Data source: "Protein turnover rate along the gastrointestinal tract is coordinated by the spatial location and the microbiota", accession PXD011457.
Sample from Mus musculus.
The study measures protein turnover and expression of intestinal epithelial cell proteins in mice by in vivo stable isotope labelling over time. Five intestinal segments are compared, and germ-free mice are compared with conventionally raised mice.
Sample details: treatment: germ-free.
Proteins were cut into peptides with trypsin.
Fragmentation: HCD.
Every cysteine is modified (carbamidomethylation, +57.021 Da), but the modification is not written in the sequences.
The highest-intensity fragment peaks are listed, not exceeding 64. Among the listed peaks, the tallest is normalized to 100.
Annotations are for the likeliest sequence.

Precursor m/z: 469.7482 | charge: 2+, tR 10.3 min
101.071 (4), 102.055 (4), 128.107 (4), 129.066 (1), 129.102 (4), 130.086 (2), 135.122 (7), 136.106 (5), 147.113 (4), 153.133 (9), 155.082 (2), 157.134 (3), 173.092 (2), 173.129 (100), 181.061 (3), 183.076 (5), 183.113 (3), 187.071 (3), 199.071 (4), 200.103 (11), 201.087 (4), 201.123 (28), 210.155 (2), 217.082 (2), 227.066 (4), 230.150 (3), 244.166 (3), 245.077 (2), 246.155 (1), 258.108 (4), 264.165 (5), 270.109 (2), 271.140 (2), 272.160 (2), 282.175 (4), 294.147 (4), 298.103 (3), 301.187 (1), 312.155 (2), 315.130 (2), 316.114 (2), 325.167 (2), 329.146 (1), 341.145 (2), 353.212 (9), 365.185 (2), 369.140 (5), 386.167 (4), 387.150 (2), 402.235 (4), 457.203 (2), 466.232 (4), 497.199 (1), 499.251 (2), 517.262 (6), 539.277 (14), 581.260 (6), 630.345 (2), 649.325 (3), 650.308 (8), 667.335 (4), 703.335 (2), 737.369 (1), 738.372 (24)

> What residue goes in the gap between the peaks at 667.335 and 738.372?
A difference of 71.037 is observed; it matches alanine (A), residue mass 71.037.

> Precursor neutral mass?
(m/z − 1.00728) × 2 = 937.482 Da.

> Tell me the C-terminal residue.
Lysine (K)

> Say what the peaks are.
153.133 y1 +K[Label:13C(6)]
282.175 y2 +E
353.212 y3 +A
539.277 y5 +AD
667.335 y6 +Q
738.372 y7 +A
201.123 b2 +SL
272.160 b3 +A
135.122 y1-H2O
136.106 y1-NH3
264.165 y2-H2O
649.325 y6-H2O
650.308 y6-NH3
325.167 y6-H2O 2+
183.113 b2-H2O
173.129 a2
244.166 a3
173.092 AE-CO internal
183.076 AE-H2O internal
187.071 AD internal
200.103 AQ internal
201.087 AE internal
258.108 ADA internal
271.140 AQA internal
298.103 DAE-H2O internal
315.130 QAD internal
316.114 DAE internal
386.167 AQAD internal
387.150 ADAE internal
101.071 immonium Q
102.055 immonium E

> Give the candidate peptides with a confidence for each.
  SLAQADAEK[Label:13C(6)] - almost certain, 99%

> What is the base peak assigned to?
Ion: a2. m/z: 173.129. Corresponds to the first 2 residues (SL), charge 1+, minus CO.

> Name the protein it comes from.
Plectin (Plec, Q9QXS1), residues 1801 to 1809.